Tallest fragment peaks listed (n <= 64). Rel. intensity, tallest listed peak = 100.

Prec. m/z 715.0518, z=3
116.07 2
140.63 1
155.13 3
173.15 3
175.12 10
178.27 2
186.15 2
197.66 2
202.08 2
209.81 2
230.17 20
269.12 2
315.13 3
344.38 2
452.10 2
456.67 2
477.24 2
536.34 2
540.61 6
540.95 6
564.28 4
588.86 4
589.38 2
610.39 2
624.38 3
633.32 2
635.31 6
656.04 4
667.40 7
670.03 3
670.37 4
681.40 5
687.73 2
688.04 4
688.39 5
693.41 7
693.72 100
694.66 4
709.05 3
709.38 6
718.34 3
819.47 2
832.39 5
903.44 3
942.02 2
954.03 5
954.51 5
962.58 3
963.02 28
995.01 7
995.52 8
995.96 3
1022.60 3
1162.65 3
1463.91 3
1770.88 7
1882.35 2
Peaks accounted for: 693.72 is p-64^3+; 963.02 is y13-18^2+; 230.17 is whole tag; 175.12 is y1; 709.38 is p-17^3+; 635.31 is y6; 681.40 is b8^2+; 832.39 is y8-64; 588.86 is b6^2+; 564.28 is y5; 709.05 is p-18^3+; 624.38 is b7^2+; 315.13 is b3; 477.24 is y4
Peptide candidates: {"(+42.01)-ASNFK(+229.16)K(+229.16)ANM(+15.99)ASSSQR": "confident, 99%"}
Chemical formula: C84[13C]8H153N25[15N]2O29S
Monoisotopic mass: 2142.1257 Da
Bonds covered: 8 of 14
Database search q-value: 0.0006
Protein: Centrin-2 (CETN2, P41208)
Organism: Homo sapiens

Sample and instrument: The study's record names Homo sapiens and Rattus norvegicus. The protease used was Arg-C. Fragment spectra were generated by HCD and measured on Orbitrap Fusion Lumos.